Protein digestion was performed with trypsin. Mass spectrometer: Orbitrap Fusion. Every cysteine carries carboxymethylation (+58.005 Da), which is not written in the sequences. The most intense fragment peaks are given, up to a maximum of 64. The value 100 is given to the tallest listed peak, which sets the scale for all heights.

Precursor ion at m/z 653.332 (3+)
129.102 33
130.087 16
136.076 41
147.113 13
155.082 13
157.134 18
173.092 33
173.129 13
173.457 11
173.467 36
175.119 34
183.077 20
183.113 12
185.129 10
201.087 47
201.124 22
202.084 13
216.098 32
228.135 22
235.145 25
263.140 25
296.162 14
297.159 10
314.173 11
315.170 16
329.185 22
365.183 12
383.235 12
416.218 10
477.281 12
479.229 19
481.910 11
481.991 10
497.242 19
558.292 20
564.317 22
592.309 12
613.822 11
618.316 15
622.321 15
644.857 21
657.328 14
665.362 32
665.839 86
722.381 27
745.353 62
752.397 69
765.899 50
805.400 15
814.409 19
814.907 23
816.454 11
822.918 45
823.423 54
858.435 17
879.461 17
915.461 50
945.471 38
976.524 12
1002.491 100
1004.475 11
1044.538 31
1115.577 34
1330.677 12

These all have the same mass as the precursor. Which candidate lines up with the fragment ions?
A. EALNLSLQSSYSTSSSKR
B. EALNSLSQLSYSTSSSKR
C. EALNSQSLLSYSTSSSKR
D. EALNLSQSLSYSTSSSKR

Best fit: B
Matching b and y ions: 14 for A, 18 for B, 15 for C and 16 for D.

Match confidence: 99%
Fragment ions:
* 1002.49 = y9
* 665.84 = y12++
* 752.40 = y7
* 823.42 = y15++ iso1
* 765.90 = y14++
* 915.46 = y8
* 201.09 = b2
* 822.92 = y15++
* 136.08 = Imm-Y
* 175.12 = y1
* 1115.58 = y10
* 173.09 = a2
* 665.36 = y6
* 216.10 = int(SQ)
* 722.38 = y13++
* 814.91 = y15-NH3++ iso1
* 564.32 = y5
* 201.12 = int(SL)
* 329.19 = int(LSQ)
* 228.14 = int(LN)
* 558.29 = y10++
* 183.08 = b2-H2O
* 497.24 = b5-H2O
* 814.41 = y15-NH3++
* 157.13 = int(AL-CO)
* 879.46 = y16++
* 315.17 = int(LNS)
* 622.32 = y11++
* 296.16 = b3-H2O
* 657.33 = y12-NH3++
* 173.13 = int(SL-CO)
* 202.08 = int(NS)
* 1330.68 = y12
* 477.28 = y4
* 183.11 = int(SL-H2O)
* 314.17 = b3
* 185.13 = int(AL)
* 416.22 = int(SLSQ)
* 297.16 = int(LNS-H2O)